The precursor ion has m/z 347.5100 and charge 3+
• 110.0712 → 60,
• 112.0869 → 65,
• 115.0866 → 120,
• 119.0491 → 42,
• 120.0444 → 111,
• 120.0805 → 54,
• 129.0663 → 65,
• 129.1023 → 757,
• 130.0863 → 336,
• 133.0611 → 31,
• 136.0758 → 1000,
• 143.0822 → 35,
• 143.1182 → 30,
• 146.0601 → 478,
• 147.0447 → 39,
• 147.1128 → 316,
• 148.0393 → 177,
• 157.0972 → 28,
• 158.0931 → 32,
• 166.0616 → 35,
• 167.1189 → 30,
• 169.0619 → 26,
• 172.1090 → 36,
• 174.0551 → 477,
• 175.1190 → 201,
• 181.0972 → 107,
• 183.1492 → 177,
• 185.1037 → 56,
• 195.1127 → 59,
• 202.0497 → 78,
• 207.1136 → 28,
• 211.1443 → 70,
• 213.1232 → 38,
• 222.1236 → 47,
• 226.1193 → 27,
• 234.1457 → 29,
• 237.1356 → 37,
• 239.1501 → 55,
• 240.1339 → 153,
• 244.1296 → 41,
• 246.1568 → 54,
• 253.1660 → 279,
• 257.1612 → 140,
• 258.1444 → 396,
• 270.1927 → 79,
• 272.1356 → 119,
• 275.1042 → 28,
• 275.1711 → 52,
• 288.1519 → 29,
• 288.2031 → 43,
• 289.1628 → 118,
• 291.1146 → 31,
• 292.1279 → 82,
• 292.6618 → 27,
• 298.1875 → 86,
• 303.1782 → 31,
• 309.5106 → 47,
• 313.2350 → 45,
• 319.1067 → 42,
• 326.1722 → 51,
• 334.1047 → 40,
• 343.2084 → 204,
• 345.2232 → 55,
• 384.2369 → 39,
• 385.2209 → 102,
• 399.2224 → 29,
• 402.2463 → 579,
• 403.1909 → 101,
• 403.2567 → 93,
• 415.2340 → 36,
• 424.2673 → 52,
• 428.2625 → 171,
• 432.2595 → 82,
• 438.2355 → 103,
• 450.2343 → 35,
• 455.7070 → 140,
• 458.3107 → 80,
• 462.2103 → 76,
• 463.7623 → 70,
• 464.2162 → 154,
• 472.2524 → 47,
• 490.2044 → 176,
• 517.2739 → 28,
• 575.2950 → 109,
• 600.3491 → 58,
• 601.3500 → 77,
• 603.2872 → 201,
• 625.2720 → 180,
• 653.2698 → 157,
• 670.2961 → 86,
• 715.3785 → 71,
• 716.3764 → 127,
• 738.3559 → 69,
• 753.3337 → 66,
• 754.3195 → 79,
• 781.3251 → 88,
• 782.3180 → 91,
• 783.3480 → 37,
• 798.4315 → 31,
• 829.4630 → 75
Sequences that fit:
1. IRDW[+31.9898]YQK (0.90)
Modifications: dioxidation on W4
Elemental formula: C47H69N13O14
Monoisotopic mass: 1039.5087 Da
Error: -0.5 ppm
Intensity explained: 40%
Bond coverage: 6 of 6
Residues whose order the peaks leave open: none
Fragment assignments:
mz,ion
147.1128,y1
275.1711,y2
438.2355,y3
464.2162,y6^2
270.1927,b2
385.2209,b3
603.2872,b4
129.1023,y1-H2O
130.0863,y1-NH3
257.1612,y2-H2O
258.1444,y2-NH3
455.7070,y6-NH3^2
253.1660,b2-NH3
575.2950,a4
490.2044,internal RDW[+31.9898]
653.2698,internal RDW[+31.9898]Y
112.0869,Imm-R-NH3
136.0758,Imm-Y

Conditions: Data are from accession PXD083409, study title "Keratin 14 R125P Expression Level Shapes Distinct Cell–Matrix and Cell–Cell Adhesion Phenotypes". Sample source (organism): Homo sapiens. Conditions of this sample: material: integrin adhesion complexes from keratinocytes; time: 72 h culture; extract: DTBP-crosslinked integrin adhesion complex isolation, in-gel trypsin digestion. Protease for the digest: trypsin. Spectra from Q Exactive HF.